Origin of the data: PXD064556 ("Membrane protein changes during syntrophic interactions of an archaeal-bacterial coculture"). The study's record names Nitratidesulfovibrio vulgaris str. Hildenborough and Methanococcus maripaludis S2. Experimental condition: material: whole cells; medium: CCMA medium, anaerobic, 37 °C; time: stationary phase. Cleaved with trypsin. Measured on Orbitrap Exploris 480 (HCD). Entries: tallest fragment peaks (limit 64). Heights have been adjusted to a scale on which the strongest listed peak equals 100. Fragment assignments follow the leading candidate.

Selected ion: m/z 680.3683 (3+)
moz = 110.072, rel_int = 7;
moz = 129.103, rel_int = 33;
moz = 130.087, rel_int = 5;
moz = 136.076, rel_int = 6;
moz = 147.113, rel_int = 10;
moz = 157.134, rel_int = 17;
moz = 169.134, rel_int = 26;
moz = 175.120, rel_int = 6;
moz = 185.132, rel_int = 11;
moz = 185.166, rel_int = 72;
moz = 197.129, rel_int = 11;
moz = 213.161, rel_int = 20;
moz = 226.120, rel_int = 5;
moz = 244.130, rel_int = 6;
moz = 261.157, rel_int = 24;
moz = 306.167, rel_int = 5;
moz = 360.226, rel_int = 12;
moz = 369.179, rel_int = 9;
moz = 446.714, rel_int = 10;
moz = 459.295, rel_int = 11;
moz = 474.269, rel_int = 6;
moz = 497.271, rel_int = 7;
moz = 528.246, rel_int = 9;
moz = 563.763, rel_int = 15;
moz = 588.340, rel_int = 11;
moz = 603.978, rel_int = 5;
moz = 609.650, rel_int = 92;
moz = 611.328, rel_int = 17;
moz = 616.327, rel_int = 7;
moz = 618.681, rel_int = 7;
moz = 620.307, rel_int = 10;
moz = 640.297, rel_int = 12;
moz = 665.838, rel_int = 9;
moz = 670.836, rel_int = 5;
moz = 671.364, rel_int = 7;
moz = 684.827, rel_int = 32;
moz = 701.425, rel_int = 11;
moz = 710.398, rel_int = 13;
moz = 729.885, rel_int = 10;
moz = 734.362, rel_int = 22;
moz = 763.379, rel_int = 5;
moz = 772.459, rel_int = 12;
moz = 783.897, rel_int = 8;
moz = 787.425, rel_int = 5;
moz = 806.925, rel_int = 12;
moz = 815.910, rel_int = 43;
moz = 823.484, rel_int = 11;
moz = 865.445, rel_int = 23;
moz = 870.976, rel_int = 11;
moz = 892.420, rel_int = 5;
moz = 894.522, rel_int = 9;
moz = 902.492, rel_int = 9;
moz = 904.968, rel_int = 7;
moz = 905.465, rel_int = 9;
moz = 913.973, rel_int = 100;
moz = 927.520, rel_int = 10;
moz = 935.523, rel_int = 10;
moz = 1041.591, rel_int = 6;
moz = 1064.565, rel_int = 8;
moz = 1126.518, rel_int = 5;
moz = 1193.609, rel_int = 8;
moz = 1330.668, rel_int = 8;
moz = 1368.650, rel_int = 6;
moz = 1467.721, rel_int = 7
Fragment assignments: 147.11 = y(1) | 261.16 = y(2) | 360.23 = y(3) | 459.30 = y(4) | 588.34 = y(5) | 701.43 = y(6) | 772.46 = y(7) | 935.52 = y(8) | 1064.57 = y(9) | 1193.61 = y(10) | 1330.67 = y(11) | 665.84 = y(11)++ | 729.89 = y(12)++ | 815.91 = y(14)++ | 865.45 = y(15)++ | 913.97 = y(16)++ | 609.65 = y(16)+++ | 213.16 = b(2) | 129.10 = y(1)-H2O | 130.09 = y(1)-NH3 | 244.13 = y(2)-NH3 | 904.97 = y(16)-H2O++ | 905.47 = y(16)-NH3++ | 185.17 = a(2) | 169.13 = int(PV-CO) | 197.13 = int(PV) | 369.18 = int(PVGD) | 497.27 = int(PVGDK) | 110.07 = immonium H | 136.08 = immonium Y
Potential peptides:
1. VIPVGDKHEEYALEVVNK, probability 99%
Monoisotopic mass: 2038.0735 Da
Error: +4.7 ppm
Intensity explained: 65%
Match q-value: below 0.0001
Protein: Threonine--tRNA ligase (thrS, Q6M057)
Position in protein: 508-525
Observed mass: 2038.083 Da
Residues whose order the peaks leave open: V1-I2, G5-D6
Looks chimeric with: AILKADKEQFALVHEGLR, charge 3, m/z 680.06; its peaks: 175.12 = y(1) | 474.27 = y(4) | 611.33 = y(5) | 710.40 = y(6) | 823.48 = y(7) | 894.52 = y(8) | 1041.59 = y(9)